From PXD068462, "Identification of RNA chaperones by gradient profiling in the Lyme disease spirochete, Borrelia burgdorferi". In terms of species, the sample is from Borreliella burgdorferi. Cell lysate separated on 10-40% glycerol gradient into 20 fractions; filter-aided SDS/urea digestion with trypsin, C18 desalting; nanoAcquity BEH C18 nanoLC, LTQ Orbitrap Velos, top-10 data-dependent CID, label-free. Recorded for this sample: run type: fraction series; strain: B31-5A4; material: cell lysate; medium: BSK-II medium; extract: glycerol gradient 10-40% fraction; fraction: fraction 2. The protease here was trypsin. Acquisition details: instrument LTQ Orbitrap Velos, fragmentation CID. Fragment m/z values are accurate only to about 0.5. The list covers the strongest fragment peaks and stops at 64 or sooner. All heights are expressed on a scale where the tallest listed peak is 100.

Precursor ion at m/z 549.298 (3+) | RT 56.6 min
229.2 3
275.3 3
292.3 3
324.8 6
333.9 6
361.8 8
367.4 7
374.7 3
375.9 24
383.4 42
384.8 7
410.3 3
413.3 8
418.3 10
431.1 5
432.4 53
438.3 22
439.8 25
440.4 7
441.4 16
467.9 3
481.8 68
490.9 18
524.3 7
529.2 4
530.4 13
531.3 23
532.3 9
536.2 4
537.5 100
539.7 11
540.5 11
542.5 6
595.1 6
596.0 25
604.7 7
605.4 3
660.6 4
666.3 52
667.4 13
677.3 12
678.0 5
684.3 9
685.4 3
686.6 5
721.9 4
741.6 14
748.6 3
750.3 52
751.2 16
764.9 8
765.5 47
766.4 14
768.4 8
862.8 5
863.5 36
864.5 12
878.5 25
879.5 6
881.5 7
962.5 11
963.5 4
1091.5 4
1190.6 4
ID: EGLKNPEIVEVYQK
Confidence: 99%
Not ruled out: -
Modifications: none
Chemical formula: C74H120N18O24
Calculated monoisotopic mass: 1644.8723 Da
Explained intensity: 69%
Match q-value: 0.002
Source protein: Protein GrpE (grpE, P28609)
Position in protein: 153-166
Protein's organism: Borreliella burgdorferi
Observed mass: 1644.872 Da
Residues the ladder does not order: E1-N5, P6-E7
Identified fragments:
275.3 y2
333.9 y5 2+
375.9 b7-H2O 2+
383.4 y6 2+
384.8 b7 2+
410.3 b4-H2O
432.4 b8-H2O 2+
438.3 y3
439.8 y7 2+
441.4 b8 2+
490.9 b9 2+
524.3 b5-H2O
537.5 y4
542.5 b5
596.0 b11-H2O 2+
666.3 y5
667.4 y5 isotope
686.6 b12 2+
741.6 b13-H2O 2+
750.3 b13 2+
765.5 y6
766.4 y6 isotope
768.4 b7
863.5 b8-H2O
864.5 b8-H2O isotope
878.5 y7
879.5 y7 isotope
881.5 b8
962.5 b9-H2O
963.5 b9-H2O isotope